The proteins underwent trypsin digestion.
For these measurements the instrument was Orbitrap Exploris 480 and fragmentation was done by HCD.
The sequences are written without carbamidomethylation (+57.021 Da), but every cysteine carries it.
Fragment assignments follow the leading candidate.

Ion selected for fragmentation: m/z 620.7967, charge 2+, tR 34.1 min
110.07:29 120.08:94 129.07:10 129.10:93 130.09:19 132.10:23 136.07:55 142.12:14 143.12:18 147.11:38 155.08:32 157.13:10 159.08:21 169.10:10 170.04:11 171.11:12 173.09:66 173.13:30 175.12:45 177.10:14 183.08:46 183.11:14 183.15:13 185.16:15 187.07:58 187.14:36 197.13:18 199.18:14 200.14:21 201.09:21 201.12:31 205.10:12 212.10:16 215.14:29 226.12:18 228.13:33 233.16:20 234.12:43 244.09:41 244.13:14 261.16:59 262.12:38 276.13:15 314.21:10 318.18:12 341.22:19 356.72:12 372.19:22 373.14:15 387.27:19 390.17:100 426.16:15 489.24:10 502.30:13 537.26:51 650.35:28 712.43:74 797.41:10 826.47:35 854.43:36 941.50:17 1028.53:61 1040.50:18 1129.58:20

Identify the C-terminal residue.
Lysine (K).

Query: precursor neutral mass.
1239.579 Da. Working: subtract the proton mass 1.00728 from the m/z, then multiply by 2.

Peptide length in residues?
Length: 11 residues.

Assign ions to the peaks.
120.08 (immonium F), 129.10 (y1-18), 130.09 (y1-17), 147.11 (y1), 173.09 (a2), 183.08 (b2-18), 201.09 (b2), 244.09 (internal GEG), 244.13 (y2-17), 261.16 (y2), 318.18 (internal GFL), 372.19 (y3-18), 426.16 (b5-18), 537.26 (y4), 650.35 (y5), 797.41 (y6), 854.43 (y7), 1040.50 (y9)

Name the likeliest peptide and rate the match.
EAGEGFLFENK
Posterior probability: 99%

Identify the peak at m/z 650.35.
m/z 650.35 is y5: the last 5 residues (LFENK), charge 1+.

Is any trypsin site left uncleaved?
No site was missed.